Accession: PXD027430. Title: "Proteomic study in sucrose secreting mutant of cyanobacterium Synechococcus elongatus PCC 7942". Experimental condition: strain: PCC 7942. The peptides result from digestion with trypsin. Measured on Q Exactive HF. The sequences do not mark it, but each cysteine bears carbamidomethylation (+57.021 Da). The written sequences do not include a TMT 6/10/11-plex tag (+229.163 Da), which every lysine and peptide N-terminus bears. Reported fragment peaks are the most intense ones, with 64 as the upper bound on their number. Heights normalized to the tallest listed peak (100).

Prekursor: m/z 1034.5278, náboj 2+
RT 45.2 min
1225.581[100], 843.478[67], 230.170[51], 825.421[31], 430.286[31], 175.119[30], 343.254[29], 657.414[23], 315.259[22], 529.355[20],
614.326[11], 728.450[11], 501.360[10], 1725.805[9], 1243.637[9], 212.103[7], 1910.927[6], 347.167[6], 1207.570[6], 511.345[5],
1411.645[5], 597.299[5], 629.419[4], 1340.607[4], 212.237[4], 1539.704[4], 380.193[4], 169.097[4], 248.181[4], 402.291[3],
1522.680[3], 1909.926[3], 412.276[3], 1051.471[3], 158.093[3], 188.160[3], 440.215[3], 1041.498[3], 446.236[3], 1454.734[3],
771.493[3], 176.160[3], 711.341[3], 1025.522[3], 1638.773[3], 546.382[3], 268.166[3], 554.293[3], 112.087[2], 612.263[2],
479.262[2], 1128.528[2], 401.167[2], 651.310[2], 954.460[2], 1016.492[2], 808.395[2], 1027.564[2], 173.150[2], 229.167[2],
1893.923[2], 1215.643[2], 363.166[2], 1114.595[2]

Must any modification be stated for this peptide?
No modification to report.

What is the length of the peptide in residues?
Peptide length = 18 residues.

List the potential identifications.
ISVQADPSSEPNPAVGDR (confidence 99%)

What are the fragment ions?
Imm-R-NH3 at 112.087 | y1-NH3+ at 158.093 | int. PA at 169.097 | y1+ at 175.119 | int. PN at 212.103 | intact tag at 230.170 | int. PAV at 268.166 | a1+ at 315.259 | b1+ at 343.254 | y3+ at 347.167 | int. PNPA at 380.193 | int. PSSE at 401.167 | a2+ at 402.291 | b2-H2O+ at 412.276 | b2+ at 430.286 | int. PAVGD at 440.215 | y4+ at 446.236 | int. PNPAV at 479.262 | a3+ at 501.360 | b3-H2O+ at 511.345 | b3+ at 529.355 | y6-NH3+ at 597.299 | int. PSSEPN at 612.263 | y6+ at 614.326 | a4+ at 629.419 | b4+ at 657.414 | y7-NH3+ at 711.341 | b5+ at 728.450 | y8-NH3+ at 808.395 | y8+ at 825.421 | b6+ at 843.478 | y9+ at 954.460 | precursor-H2O++ at 1025.522 | b8+ at 1027.564 | y10+ at 1041.498 | b9+ at 1114.595 | y11+ at 1128.528 | y12-H2O+ at 1207.570 | a10+ at 1215.643 | y12+ at 1225.581 | b10+ at 1243.637 | y13+ at 1340.607 | y14+ at 1411.645 | b12+ at 1454.734 | y15-NH3+ at 1522.680 | y15+ at 1539.704 | y16+ at 1638.773 | y17+ at 1725.805

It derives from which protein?
Transcriptional regulator, XRE family (Synpcc7942_1056, Q31PD3), residues 243 to 260.

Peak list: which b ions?
b1, b2, b3, b4, b5, b6, b8, b9, b10 and b12.

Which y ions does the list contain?
y1, y3, y4, y6, y8, y9, y10, y11, y12, y13, y14, y15, y16 and y17.

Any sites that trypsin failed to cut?
The peptide contains none.